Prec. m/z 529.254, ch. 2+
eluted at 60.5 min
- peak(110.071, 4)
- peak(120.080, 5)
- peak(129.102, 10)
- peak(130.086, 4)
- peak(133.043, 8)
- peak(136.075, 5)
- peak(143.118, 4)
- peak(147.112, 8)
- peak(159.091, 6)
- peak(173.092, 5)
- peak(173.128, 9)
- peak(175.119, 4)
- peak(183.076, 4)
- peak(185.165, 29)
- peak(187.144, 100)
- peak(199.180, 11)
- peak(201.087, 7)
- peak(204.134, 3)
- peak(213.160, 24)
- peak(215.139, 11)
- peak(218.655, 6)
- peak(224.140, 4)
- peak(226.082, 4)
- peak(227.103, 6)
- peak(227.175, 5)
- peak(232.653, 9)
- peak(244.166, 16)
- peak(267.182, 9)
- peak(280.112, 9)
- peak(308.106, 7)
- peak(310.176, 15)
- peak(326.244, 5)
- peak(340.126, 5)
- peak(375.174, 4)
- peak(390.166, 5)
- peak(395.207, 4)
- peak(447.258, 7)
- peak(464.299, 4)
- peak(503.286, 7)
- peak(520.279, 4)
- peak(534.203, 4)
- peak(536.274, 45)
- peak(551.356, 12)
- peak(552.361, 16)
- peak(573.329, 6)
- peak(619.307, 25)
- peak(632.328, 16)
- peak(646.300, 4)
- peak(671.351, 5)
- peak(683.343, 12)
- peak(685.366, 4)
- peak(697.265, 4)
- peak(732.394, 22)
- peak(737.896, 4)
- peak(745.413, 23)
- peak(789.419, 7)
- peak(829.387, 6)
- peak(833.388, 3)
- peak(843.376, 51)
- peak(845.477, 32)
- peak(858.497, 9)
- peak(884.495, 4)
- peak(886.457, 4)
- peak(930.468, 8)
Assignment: TIC[Carbamidomethyl]FPEYK
Match probability: 98%
Not ruled out: -
Monoisotopic mass: 1056.4950 Da
Share of listed intensity explained: 40%
Bonds covered: 5 of 7
Order not fixed by the main ion series: T1-I2, P5-E6
Fragment ions:
* 120.080 = imm F
* 129.102 = y1-H2O
* 130.086 = y1-NH3
* 133.043 = imm C(cam)
* 136.075 = imm Y
* 147.112 = y1
* 187.144 = a2
* 215.139 = b2
* 310.176 = y2
* 375.174 = b3
* 390.166 = internal-PEY
* 534.203 = internal-C[Carbamidomethyl]FPE
* 536.274 = y4
* 683.343 = y5
* 843.376 = y6

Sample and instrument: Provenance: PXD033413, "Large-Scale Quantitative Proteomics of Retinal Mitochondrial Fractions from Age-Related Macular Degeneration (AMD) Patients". The sample was prepared from Homo sapiens. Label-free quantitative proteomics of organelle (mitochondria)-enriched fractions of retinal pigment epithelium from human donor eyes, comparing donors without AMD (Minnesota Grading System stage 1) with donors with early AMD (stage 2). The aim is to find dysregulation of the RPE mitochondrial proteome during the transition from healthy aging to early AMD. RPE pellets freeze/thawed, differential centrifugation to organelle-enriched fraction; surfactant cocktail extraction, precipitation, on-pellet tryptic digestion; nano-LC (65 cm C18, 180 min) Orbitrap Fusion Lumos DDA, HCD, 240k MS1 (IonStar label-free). Conditions of this sample: material: retinal pigment epithelium, organelle-enriched fraction; clinical group: no AMD (Minnesota Grading System stage 1). Digestion of the proteins employed trypsin. Instrument for these spectra: Orbitrap Fusion Lumos.